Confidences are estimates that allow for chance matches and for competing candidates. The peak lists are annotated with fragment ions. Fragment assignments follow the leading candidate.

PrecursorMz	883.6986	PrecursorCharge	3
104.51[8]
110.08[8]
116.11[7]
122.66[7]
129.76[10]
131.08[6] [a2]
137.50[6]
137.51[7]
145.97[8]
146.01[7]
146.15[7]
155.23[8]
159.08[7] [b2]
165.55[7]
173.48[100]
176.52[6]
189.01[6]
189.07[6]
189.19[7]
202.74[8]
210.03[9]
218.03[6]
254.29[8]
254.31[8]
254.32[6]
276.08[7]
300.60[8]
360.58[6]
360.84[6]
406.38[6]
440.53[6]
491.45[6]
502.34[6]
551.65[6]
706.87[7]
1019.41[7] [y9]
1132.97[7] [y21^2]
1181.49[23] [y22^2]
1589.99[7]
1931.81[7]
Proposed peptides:
#1 SAEPSDTVERADADADGDDDDAQQR | possible

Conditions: Sample: Nitratidesulfovibrio vulgaris str. Hildenborough. Sample conditions: strain: Hildenborough DSM 644; material: whole cell pellet; treatment: no sulfamethoxazole; dose: 0 µM; medium: hydrogen, acetate, sulfate; time: day 31, late stationary phase; extract: tryptic digest of crude extract. Proteins were digested with trypsin. These are HCD spectra acquired on Orbitrap Fusion.